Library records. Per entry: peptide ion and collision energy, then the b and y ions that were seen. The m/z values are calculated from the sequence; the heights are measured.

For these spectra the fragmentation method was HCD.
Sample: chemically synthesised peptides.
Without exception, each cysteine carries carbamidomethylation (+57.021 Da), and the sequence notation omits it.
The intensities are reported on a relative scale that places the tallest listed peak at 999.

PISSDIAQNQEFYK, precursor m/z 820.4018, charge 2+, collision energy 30
147.1128 219 y1
211.1441 765 b2
298.1761 391 b3
310.1761 242 y2
385.2082 74 b4
457.2445 205 y3
500.2351 633 b5
586.2871 162 y4
613.3192 174 b6
684.3563 65 b7
714.3457 131 y5
715.3333 32 y12^2
812.4149 90 b8
828.3887 294 y6
926.4578 31 b9
956.4472 269 y7
1027.4844 685 y8
1054.5164 28 b10
1140.5684 254 y9
1183.5590 64 b11
1255.5953 188 y10
1342.6273 231 y11
1429.6594 999 y12
1542.7434 131 y13

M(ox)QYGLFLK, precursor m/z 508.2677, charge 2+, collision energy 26
147.1128 284 y1
260.1969 226 y2
276.1013 352 b2
407.2653 363 y3
434.7500 5 y7^2
439.1646 142 b3
496.1860 35 b4
520.3494 68 y4
577.3708 608 y5
609.2701 52 b5
740.4341 999 y6
756.3385 73 b6
868.4927 143 y7

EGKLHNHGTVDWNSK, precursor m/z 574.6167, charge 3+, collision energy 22
147.1128 307 y1
234.1448 260 y2
315.1663 174 b3
408.7092 742 b7^2
437.2199 495 b8^2
487.7438 307 b9^2
522.2489 564 y9^2
534.2671 960 y4
537.2780 167 b10^2
565.3093 704 b5
579.2703 630 y10^2
594.7914 929 b11^2
647.7998 821 y11^2
649.2940 464 y5
679.3522 185 b6
704.3419 934 y12^2
744.8525 552 b13^2
748.3624 501 y6
768.3893 224 y13^2
788.3686 294 b14^2
796.9000 117 y14^2
849.4101 512 y7
906.4316 999 y8

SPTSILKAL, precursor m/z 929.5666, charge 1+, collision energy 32
185.0921 125 b2
286.1397 272 b3
331.2340 562 y3
373.1718 828 b4
444.3181 375 y4
486.2558 999 b5
557.4021 84 y5
599.3399 750 b6
644.4341 77 y6
727.4349 337 b7
798.4720 936 b8

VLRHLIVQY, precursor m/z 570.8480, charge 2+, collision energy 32
182.0812 253 y1
213.1598 67 b2
253.6635 31 b4^2
310.1397 264 y2
310.2056 657 b5^2
366.7476 867 b6^2
369.2609 199 b3
409.2082 72 y3
416.2818 389 b7^2
480.3111 244 b8^2
506.3198 331 b4
522.2922 5 y4
619.4039 922 b5
732.4879 999 b6
831.5563 722 b7
928.5363 42 y7
959.6149 96 b8
1041.6204 11 y8

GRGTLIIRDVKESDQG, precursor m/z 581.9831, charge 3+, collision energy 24
204.0979 338 y2
214.1299 31 b2
319.1248 81 y3
406.1569 62 y4
434.2798 108 b8^2
485.2831 68 b5
491.7932 231 b9^2
541.3275 519 b10^2
573.7911 55 y10^2
598.3671 91 b6
605.3749 267 b11^2
663.2944 42 y6
669.8962 301 b12^2
713.4122 189 b13^2
765.9097 79 y14^2
770.9257 999 b14^2

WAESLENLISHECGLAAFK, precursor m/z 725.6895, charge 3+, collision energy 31
147.1128 359 y1
183.1128 23 y3^2
258.1237 724 b2
294.1812 545 y2
365.2183 290 y3
387.1663 179 b3
436.2554 272 y4
474.1983 63 b4
516.7502 122 y9^2
549.3395 41 y5
560.2662 221 y10^2
587.2824 35 b5
606.3610 107 y6
616.8082 158 y11^2
673.3503 114 y12^2
730.3718 349 y13^2
766.3916 272 y7
794.8931 424 y14^2
830.3679 24 b7
851.4351 240 y15^2
894.9511 509 y16^2
895.4342 766 y8
943.4520 37 b8
959.4724 460 y17^2
994.9910 498 y18^2
1014.9778 25 b18^2
1032.4932 307 y9
1119.5251 999 y10
1232.6093 487 y11
1345.6932 73 y12
1459.7362 103 y13
1588.7788 47 y14

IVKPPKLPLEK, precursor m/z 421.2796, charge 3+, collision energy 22
147.1128 36 y1
213.1598 181 b2
243.6497 119 y4^2
276.1554 18 y2
300.1918 78 y5^2
332.2312 47 b6^2
341.2547 5 b3
388.7733 132 b7^2
412.7657 15 y7^2
437.2997 4 b8^2
438.3075 8 b4
461.2920 529 y8^2
486.2922 318 y4
525.3395 999 y9^2
558.3630 16 b10^2
574.8737 523 y10^2
599.3763 76 y5
663.4552 52 b6
727.4713 7 y6
776.5392 21 b7
824.5240 38 y7
921.5768 90 y8

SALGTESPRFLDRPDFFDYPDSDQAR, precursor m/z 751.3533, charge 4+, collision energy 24
159.0764 457 b2
175.1190 12 y1
246.1561 9 y2
272.1605 154 b3
288.6404 9 y5^2
329.1819 33 b4
374.2146 60 y3
394.6803 578 y7^2
430.2296 9 b5
476.2120 65 y8^2
489.2416 22 y4
576.2736 111 y5
580.3090 5 b11^2
646.3232 6 b17^3
684.6656 9 b18^3
691.3005 128 y6
786.3697 15 y19^3
788.3533 307 y7
815.3804 50 y20^3
821.9128 12 b15^2
858.3946 83 y21^3
864.8843 27 y14^2
892.0771 136 y22^3
895.4470 6 b16^2
911.0843 999 y23^3
943.4315 112 b25^3
948.7790 679 y24^3
951.4166 56 y8
968.9813 6 b17^2
972.4580 40 y25^3
1026.4948 183 b18^2
1108.0264 122 b19^2
1274.6376 6 b12
1360.5804 11 y11

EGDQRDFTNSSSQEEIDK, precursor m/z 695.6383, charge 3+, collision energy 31
147.1128 270 y1
187.0713 135 b2
262.1397 498 y2
375.2238 187 y3
424.7034 110 y7^2
504.2664 261 y4
633.3090 507 y5
761.3676 360 y6
848.3996 999 y7
892.4083 171 y15^2
935.4316 769 y8
949.4010 295 b8
949.9218 464 y16^2
978.4325 222 y17^2
1022.4637 536 y9
1136.5066 311 y10
1237.5079 136 b11

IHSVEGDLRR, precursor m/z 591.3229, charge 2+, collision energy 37
175.1190 826 y1
251.1503 999 b2
338.1823 207 b3
444.3041 257 y3
466.2514 110 y8^2
534.7809 627 y9^2
931.4955 236 y8

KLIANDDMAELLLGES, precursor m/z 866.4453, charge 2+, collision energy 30
106.0499 26 y1
235.0925 96 y2
242.1863 28 b2
292.1139 104 y3
355.2704 84 b3
405.1980 270 y4
426.3075 39 b4
486.7446 94 b9^2
518.2820 86 y5
540.3504 36 b5
551.2659 583 b10^2
607.8079 643 b11^2
631.3661 27 y6
655.3774 56 b6
664.3500 158 b12^2
720.8920 26 b13^2
749.4027 26 b14^2
770.4043 62 b7
901.4448 141 b8
972.4819 171 b9
1101.5245 999 b10
1214.6085 760 b11
1327.6926 373 b12
1440.7767 39 b13
1497.7981 12 b14

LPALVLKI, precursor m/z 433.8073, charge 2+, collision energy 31
132.1019 174 y1
211.1441 185 b2
260.1969 389 y2
282.1812 509 b3
373.2809 187 y3
377.2653 999 y7^2
395.2653 122 b4
472.3493 155 y4
494.3337 376 b5
585.4334 276 y5
656.4705 350 y6
735.5127 33 b7
753.5233 255 y7

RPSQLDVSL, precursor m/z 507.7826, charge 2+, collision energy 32
132.1019 201 y1
219.1339 372 y2
235.1295 7 b4^2
254.1611 48 b2
291.6715 12 b5^2
318.2024 8 y3
341.1932 10 b3
349.1850 50 b6^2
398.7192 17 b7^2
433.2293 23 y4
442.2352 35 b8^2
469.2518 93 b4
582.3358 75 b5
697.3628 999 b6
796.4312 314 b7
883.4632 149 b8